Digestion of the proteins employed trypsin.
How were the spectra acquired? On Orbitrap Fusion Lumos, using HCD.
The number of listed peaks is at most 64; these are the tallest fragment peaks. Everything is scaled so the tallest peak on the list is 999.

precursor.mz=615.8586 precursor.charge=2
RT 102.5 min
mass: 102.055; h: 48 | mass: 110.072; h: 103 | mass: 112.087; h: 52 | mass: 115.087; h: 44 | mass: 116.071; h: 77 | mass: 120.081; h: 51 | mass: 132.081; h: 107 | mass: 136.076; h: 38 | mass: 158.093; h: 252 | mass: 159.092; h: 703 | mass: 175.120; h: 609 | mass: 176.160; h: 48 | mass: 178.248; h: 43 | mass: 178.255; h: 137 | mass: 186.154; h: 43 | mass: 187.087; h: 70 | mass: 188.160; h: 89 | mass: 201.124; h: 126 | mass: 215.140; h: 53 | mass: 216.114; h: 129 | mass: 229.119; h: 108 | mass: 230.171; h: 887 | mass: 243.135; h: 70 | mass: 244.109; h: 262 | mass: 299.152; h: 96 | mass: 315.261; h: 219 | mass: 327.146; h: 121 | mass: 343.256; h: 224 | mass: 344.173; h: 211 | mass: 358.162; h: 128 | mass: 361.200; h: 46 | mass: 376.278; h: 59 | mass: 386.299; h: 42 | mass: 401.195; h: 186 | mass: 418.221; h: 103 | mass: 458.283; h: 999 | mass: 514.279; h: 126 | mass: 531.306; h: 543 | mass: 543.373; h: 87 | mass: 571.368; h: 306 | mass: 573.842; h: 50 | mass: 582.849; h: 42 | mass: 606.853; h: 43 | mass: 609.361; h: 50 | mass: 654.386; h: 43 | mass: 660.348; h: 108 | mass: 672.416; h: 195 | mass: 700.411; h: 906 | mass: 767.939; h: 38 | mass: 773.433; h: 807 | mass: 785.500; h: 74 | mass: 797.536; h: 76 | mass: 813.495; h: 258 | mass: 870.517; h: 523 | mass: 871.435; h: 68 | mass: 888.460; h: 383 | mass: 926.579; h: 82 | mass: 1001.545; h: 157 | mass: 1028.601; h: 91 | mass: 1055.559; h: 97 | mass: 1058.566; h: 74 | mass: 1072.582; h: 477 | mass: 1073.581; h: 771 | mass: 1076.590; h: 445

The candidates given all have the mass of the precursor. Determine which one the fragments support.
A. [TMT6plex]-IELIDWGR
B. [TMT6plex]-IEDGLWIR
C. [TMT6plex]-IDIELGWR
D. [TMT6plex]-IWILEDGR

C

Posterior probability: 99%
Interpreted peaks: 175.120 (y1 +R) | 361.200 (y2 +W) | 418.221 (y3 +G) | 531.306 (y4 +L) | 660.348 (y5 +E) | 773.433 (y6 +I) | 888.460 (y7 +D) | 343.256 (b1 +[TMT6plex]-I) | 458.283 (b2 +D) | 571.368 (b3 +I) | 700.411 (b4 +E) | 813.495 (b5 +L) | 870.517 (b6 +G) | 158.093 (y1-NH3) | 344.173 (y2-NH3) | 401.195 (y3-NH3) | 514.279 (y4-NH3) | 871.435 (y7-NH3) | 315.261 (a1) | 543.373 (a3) | 672.416 (a4) | 785.500 (a5) | 606.853 (parent-H2O++) | 201.124 (int. DI-CO) | 215.140 (int. IE-CO) | 216.114 (int. GW-CO) | 229.119 (int. DI) | 243.135 (int. IE) | 244.109 (int. GW) | 358.162 (int. DIE) | 102.055 (immonium E) | 112.087 (immonium R-NH3) | 159.092 (immonium W) | 230.171 (intact tag)